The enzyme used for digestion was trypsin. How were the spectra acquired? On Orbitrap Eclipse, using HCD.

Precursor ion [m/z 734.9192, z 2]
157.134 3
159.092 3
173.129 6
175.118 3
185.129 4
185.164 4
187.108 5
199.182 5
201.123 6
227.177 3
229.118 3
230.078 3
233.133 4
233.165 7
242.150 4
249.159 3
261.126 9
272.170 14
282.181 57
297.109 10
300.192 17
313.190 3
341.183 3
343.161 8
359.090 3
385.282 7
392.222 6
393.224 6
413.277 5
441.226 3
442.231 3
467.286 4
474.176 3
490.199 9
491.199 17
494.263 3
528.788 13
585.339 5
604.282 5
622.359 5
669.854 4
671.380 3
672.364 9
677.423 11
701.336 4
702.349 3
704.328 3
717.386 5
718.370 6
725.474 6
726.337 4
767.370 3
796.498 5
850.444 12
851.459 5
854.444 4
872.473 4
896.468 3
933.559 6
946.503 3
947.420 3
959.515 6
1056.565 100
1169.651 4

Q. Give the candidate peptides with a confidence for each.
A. VSLLPSSISALEPR 0.99

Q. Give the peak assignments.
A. 175.118 (y1) | 272.170 (y2) | 585.339 (y5) | 672.364 (y6) | 393.224 (y7++) | 872.473 (y8) | 959.515 (y9) | 1056.565 (y10) | 528.788 (y10++) | 1169.651 (y11) | 187.108 (b2) | 300.192 (b3) | 413.277 (b4) | 282.181 (b3-H2O) | 385.282 (a4) | 157.134 (internal AL-CO) | 173.129 (internal SL-CO) | 185.129 (internal AL) | 201.123 (internal SL)

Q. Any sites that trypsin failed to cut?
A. Zero.

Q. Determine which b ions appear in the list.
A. b2, b3 and b4.

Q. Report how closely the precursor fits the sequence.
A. Expected m/z 734.9221; deviation -4.0 ppm.

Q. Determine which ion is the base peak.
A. You are looking at y10 at m/z 1056.565, which corresponds to the last 10 residues (PSSISALEPR), charge 1+.